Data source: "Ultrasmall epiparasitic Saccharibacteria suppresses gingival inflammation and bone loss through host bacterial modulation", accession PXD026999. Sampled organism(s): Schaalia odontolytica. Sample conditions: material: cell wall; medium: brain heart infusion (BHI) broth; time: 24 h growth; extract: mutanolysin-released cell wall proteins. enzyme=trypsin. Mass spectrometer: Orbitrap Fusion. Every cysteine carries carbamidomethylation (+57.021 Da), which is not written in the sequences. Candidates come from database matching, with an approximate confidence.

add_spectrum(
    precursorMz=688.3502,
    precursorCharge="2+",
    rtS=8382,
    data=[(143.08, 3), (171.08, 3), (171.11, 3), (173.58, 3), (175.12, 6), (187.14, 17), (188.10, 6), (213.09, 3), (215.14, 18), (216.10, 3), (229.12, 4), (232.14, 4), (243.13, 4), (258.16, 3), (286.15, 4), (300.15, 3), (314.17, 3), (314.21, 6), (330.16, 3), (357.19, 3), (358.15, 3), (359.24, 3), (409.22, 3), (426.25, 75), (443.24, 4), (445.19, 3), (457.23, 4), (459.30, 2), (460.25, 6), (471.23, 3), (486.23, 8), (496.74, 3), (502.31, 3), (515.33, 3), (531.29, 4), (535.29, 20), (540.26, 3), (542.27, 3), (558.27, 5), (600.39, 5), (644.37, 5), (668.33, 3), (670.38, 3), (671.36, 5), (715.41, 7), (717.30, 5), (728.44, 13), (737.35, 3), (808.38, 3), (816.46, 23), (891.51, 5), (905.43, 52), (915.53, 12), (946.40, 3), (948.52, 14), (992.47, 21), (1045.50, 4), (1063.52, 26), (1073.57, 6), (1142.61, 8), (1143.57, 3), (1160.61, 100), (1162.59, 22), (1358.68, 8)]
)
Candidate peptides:
1. NTPDGYQQVVVR | 99%
Elemental formula: C59H94N18O20 | Calculated mass: 1374.6892 Da | Mass error: -2.4 ppm | Explained intensity: 26% | Cleavage: one end was not made by the enzyme | Order not fixed by the main ion series: N1-T2, P3-D4, Q8-V11
Marked peaks: 175.12 y_1, 188.10 a_2, 216.10 b_2, 600.39 y_5, 728.44 y_6, 891.51 y_7, 948.52 y_8, 1142.61 y_10-H2O, 1143.57 y_10-NH3, 1160.61 y_10